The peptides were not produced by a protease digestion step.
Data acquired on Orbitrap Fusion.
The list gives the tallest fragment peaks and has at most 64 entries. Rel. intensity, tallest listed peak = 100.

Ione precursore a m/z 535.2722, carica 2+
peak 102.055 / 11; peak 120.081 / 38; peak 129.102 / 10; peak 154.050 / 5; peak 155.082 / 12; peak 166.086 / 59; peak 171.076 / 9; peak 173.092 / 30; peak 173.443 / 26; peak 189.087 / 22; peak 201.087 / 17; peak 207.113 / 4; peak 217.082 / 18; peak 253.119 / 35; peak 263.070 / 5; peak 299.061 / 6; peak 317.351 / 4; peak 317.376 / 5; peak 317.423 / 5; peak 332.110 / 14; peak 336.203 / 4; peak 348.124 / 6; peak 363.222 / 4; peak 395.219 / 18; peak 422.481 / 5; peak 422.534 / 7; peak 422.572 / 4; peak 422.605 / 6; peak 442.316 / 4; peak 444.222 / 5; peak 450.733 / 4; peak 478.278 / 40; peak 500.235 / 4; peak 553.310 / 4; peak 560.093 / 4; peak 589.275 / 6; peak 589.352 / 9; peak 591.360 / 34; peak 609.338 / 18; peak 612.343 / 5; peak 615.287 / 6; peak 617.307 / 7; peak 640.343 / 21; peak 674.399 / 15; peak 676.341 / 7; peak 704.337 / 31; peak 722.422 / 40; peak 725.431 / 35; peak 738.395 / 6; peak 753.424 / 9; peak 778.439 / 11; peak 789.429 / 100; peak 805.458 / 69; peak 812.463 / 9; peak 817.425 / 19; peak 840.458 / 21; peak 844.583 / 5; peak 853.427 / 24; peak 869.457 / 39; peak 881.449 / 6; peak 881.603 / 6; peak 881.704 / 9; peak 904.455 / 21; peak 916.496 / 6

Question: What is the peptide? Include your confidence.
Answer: AEM[+15.9949]LRSISF
Conf.: very high
Could also be: nothing close

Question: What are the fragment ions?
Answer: 102.06 imm. E, 120.08 imm. F, 166.09 y(1), 173.09 a(2), 201.09 b(2), 253.12 y(2), 348.12 b(3), 444.22 b(8)-NH3++, 553.31 b(5)-CH4SO, 609.34 y(5), 617.31 b(5), 640.34 b(6)-CH4SO, 676.34 a(6), 704.34 b(6), 722.42 y(6), 753.42 b(7)-CH4SO, 789.43 a(7), 805.46 y(7)-CH4SO, 817.43 b(7), 840.46 b(8)-CH4SO, 869.46 y(7), 904.46 b(8)
Apparently also in the isolation window: SEDM[+15.9949]LGRVF, 2+, precursor 535.25. Ions: 217.08 b(2), 332.11 b(3), 478.28 y(4), 591.36 y(5), 738.40 y(6), 853.43 y(7)